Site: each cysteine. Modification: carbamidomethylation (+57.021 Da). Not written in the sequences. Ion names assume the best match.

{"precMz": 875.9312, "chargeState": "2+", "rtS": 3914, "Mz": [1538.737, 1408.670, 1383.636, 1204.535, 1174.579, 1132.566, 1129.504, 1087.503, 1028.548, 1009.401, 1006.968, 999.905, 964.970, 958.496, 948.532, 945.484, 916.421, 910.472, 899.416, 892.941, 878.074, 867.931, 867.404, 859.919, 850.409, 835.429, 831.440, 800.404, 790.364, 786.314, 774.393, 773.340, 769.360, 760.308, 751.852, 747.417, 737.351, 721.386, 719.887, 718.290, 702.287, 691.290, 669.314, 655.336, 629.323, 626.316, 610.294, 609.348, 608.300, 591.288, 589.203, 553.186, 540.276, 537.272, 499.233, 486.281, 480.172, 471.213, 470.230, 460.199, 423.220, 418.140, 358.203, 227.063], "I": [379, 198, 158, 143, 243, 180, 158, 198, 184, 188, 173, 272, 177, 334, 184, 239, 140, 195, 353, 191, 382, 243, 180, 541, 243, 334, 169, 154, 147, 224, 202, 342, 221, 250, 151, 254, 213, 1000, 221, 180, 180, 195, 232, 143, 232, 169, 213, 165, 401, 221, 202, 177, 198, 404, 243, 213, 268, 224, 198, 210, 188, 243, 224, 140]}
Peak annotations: 423.220 [y3] | 537.272 [y4] | 608.300 [y5] | 721.386 [y6] | 835.429 [y7] | 948.532 [y8] | 916.421 [b8] | 591.288 [y5-NH3] | 1174.579 [y10-NH3] | 786.314 [b7-NH3] | 899.416 [b8-NH3] | 867.404 [precursor-NH3²⁺]
Possible peptides: {"TIEDTNEINLANEFK": "probable, 90%"}
PTMs: none; Monoisotopic mass: 1749.8421 Da; Cleavages seen: 6 of 14; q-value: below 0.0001; Protein match: L-serine dehydratase (Fjoh_4709, A5FAQ3); Neutral mass: 1749.848 Da; Order not fixed by the main ion series: T1-E7, E13-K15

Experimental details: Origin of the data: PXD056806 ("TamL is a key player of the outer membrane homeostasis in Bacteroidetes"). This sample is of Flavobacterium johnsoniae origin. Recorded for this sample: medium: CYE medium. enzyme=trypsin. The mass spectrometer was timsTOF Pro.